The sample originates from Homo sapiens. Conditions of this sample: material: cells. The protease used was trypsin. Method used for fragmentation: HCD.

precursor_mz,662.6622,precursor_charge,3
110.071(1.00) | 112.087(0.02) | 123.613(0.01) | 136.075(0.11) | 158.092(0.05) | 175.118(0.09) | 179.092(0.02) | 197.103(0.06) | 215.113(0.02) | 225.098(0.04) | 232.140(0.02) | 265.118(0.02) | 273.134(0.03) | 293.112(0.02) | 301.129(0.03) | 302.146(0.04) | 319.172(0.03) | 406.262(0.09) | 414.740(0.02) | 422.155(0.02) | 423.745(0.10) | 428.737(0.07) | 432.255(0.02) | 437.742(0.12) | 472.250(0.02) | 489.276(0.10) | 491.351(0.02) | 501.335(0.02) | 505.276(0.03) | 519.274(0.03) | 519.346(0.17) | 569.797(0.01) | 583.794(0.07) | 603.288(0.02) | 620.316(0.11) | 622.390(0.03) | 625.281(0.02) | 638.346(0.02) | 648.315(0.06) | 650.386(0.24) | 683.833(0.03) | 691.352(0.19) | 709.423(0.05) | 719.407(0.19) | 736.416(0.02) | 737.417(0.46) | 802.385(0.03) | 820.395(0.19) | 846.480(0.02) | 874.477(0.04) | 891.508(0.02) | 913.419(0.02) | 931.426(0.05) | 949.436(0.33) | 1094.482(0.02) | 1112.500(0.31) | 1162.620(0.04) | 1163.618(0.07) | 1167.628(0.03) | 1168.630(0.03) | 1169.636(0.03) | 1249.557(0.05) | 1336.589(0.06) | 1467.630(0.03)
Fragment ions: 175.118 -> y1; 232.140 -> y2; 319.172 -> y3; 432.255 -> y4; 489.276 -> y5; 620.316 -> y6; 691.352 -> y7; 820.395 -> y8; 949.436 -> y9; 1112.500 -> y10; 1249.557 -> y11; 625.281 -> y11++; 1336.589 -> y12; 1467.630 -> y13; 406.262 -> b1; 519.346 -> b2; 650.386 -> b3; 737.417 -> b4; 874.477 -> b5; 437.742 -> b5++; 519.274 -> b6++; 583.794 -> b7++; 648.315 -> b8++; 683.833 -> b9++; 158.092 -> y1-NH3; 215.113 -> y2-NH3; 302.146 -> y3-NH3; 472.250 -> y5-NH3; 603.288 -> y6-NH3; 802.385 -> y8-H2O; 931.426 -> y9-H2O; 1094.482 -> y10-H2O; 501.335 -> b2-H2O; 719.407 -> b4-H2O; 428.737 -> b5-H2O++; 491.351 -> a2; 622.390 -> a3; 709.423 -> a4; 846.480 -> a5; 197.103 -> int(SH-CO); 225.098 -> int(SH); 265.118 -> int(YE-CO); 273.134 -> int(HY-CO); 293.112 -> int(YE); 301.129 -> int(HY); 422.155 -> int(YEE); 110.071 -> Imm-H; 112.087 -> Imm-R-NH3; 136.075 -> Imm-Y
Suggested sequence: [+304.2071]-TLMSHYEEAMGLSGR (99%)
Modified residues: a TMTpro tag on the N-terminus; Formula: C78[13C]7H137N21[15N]2O27S2; Explained intensity: 91%; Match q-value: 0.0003; Precursor neutral mass: 1984.965 Da